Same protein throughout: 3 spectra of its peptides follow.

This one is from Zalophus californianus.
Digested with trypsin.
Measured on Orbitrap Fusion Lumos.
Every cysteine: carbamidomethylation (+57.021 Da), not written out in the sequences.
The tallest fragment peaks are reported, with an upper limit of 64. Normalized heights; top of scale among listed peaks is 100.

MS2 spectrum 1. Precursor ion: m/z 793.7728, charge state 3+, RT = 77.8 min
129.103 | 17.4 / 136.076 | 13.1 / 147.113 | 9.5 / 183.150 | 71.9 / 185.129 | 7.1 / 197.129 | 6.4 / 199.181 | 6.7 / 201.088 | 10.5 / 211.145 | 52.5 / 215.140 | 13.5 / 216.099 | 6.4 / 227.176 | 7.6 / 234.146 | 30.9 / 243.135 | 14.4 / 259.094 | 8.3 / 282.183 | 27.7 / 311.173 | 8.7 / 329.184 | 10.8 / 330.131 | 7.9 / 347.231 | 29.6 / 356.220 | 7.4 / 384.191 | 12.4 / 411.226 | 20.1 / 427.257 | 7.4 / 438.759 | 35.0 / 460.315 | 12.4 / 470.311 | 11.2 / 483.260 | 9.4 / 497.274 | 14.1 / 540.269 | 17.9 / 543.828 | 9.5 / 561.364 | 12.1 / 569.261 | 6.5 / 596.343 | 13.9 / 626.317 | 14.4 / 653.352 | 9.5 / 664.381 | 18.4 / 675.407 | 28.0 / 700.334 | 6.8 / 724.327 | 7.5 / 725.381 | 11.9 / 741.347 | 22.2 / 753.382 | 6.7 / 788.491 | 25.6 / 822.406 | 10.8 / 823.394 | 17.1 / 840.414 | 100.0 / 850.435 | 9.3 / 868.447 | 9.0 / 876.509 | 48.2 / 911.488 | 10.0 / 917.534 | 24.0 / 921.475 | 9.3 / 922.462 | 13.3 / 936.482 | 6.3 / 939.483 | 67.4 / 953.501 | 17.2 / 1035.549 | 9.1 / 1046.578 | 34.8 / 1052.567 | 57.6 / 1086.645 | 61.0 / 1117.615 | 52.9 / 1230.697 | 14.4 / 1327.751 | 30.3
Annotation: 129.10 [y1-H2O], 147.11 [y1], 183.15 [LP-CO internal], 185.13 [LA internal], 197.13 [b2], 199.18 [IL-CO internal], 201.09 [AE internal], 211.15 [LP internal], 215.14 [TI internal], 216.10 [NT internal], 227.18 [IL internal], 234.15 [y2], 243.14 [LE internal], 259.09 [EE internal], 282.18 [PLA internal], 311.17 [INT-H2O internal], 329.18 [INT internal], 330.13 [AEE internal], 347.23 [y3], 384.19 [PTAN internal], 411.23 [PLAE internal], 460.32 [y4], 483.26 [b5], 497.27 [PTANL internal], 540.27 [PLAEE internal], 561.36 [y5], 596.34 [b6], 626.32 [PTANLE internal], 653.35 [PLAEEI internal], 664.38 [y12++], 675.41 [y6], 725.38 [b7], 788.49 [y7], 822.41 [b8-H2O], 823.39 [b8-NH3], 840.41 [b8], 911.49 [a9], 917.53 [y8], 921.48 [b9-H2O], 922.46 [b9-NH3], 939.48 [b9], 1035.55 [b10-NH3], 1046.58 [y9], 1052.57 [b10], 1117.62 [y10], 1230.70 [y11], 1327.75 [y12]
Peptide: VPTANLEDVLPLAEEINTILSK
How sure: high, 99%
Could also be: none

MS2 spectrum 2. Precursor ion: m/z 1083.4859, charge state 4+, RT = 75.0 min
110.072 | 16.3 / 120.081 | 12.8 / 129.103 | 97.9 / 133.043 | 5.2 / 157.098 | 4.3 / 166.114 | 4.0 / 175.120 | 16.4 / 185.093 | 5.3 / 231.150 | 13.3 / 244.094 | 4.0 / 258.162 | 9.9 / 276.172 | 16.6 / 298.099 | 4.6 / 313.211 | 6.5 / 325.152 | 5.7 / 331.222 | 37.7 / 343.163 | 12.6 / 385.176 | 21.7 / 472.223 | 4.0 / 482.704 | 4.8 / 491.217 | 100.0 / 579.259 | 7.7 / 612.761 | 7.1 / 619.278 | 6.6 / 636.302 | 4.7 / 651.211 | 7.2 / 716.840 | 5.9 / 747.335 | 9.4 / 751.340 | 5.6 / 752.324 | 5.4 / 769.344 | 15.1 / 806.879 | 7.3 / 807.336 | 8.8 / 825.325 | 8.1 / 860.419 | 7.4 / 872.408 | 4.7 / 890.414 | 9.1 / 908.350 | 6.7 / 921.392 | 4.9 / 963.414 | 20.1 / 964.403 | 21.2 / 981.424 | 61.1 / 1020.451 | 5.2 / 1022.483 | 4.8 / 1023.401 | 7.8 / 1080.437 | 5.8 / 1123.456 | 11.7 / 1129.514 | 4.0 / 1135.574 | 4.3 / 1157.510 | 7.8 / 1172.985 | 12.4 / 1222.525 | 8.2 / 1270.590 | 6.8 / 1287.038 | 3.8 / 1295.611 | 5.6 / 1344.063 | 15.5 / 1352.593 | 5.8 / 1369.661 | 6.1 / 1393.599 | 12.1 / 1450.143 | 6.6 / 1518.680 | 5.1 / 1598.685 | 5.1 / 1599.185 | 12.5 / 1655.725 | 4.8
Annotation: 110.07 [H immonium], 120.08 [F immonium], 133.04 [C(cam) immonium], 157.10 [PS-CO internal], 166.11 [y2++], 175.12 [y1], 185.09 [PS internal], 244.09 [NE internal], 258.16 [b2-H2O], 276.17 [b2], 298.10 [CH internal], 313.21 [y2-H2O], 325.15 [VNE-H2O internal], 331.22 [y2], 343.16 [VNE internal], 385.18 [y5++], 482.70 [y7-NH3++], 491.22 [y7++], 612.76 [y10++], 619.28 [PSGTFE internal], 651.21 [PDCYD internal], 716.84 [b12++], 751.34 [y5-H2O], 752.32 [y5-NH3], 769.34 [y5], 908.35 [y15++], 963.41 [y7-H2O], 964.40 [y7-NH3], 981.42 [y7], 1023.40 [y17++], 1123.46 [y19++], 1135.57 [b10], 1172.99 [y20++], 1222.53 [y21++], 1287.04 [y22++], 1295.61 [b11], 1344.06 [y23++], 1352.59 [y35+++], 1393.60 [y24++], 1450.14 [y25++], 1518.68 [y26++], 1598.69 [y27++], 1599.19 [y27++ M+1]
Peptide: KFPSGTFEQICHLVNEVVSLTEACCAEGADPDCYDRR
How sure: high, 99%
Could also be: none

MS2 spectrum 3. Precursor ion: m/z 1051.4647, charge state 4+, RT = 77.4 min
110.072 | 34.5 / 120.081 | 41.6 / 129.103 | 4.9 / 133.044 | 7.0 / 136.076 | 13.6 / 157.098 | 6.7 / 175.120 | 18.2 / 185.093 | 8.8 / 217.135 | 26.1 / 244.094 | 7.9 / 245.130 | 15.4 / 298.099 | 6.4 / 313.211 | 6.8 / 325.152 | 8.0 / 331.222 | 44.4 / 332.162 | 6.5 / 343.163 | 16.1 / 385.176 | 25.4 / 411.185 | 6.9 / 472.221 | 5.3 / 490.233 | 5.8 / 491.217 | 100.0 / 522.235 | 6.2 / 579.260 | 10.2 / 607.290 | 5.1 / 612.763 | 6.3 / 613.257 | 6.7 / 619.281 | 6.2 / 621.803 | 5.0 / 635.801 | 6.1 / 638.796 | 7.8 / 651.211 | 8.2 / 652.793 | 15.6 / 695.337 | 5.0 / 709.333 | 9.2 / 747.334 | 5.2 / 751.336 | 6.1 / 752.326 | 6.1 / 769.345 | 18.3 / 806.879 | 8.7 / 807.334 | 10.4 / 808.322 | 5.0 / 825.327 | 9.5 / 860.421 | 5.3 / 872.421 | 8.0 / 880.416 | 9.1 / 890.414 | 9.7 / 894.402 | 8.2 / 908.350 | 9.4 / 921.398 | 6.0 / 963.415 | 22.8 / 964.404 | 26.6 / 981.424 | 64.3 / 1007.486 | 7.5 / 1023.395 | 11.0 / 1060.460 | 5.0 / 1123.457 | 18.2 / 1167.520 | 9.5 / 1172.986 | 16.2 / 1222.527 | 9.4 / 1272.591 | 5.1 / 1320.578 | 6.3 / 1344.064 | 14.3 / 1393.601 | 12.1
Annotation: 110.07 [H immonium], 120.08 [F immonium], 133.04 [C(cam) immonium], 136.08 [Y immonium], 157.10 [PS-CO internal], 175.12 [y1], 185.09 [PS internal], 217.14 [a2], 244.09 [NE internal], 245.13 [b2], 298.10 [CH internal], 313.21 [y2-H2O], 325.15 [VNE-H2O internal], 331.22 [y2], 332.16 [b3], 343.16 [VNE internal], 385.18 [y5++], 411.19 [ICH internal], 472.22 [b5-H2O], 490.23 [b5], 491.22 [y7++], 612.76 [y10++], 651.21 [PDCYD internal], 652.79 [b11++], 709.33 [b12++], 751.34 [y5-H2O], 769.35 [y5], 806.88 [b14-H2O++], 880.42 [b15++], 894.40 [b8], 908.35 [y15++], 963.42 [y7-H2O], 964.40 [y7-NH3], 981.42 [y7], 1007.49 [b9], 1023.40 [y17++], 1123.46 [y19++], 1167.52 [b10], 1172.99 [y20++], 1222.53 [y21++], 1344.06 [y23++], 1393.60 [y24++]
Peptide: FPSGTFEQICHLVNEVVSLTEACCAEGADPDCYDRR
How sure: high, 98%
Could also be: none

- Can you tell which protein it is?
  Vitamin D-binding protein (GC, A0A6J2DNB7).

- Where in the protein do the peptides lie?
  KFPSGTFEQICHLVNEVVSLTEACCAEGADPDCYDRR (65-101), FPSGTFEQICHLVNEVVSLTEACCAEGADPDCYDRR (66-101), VPTANLEDVLPLAEEINTILSK (257-278).

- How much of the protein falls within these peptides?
  59 of its 488 residues (12%).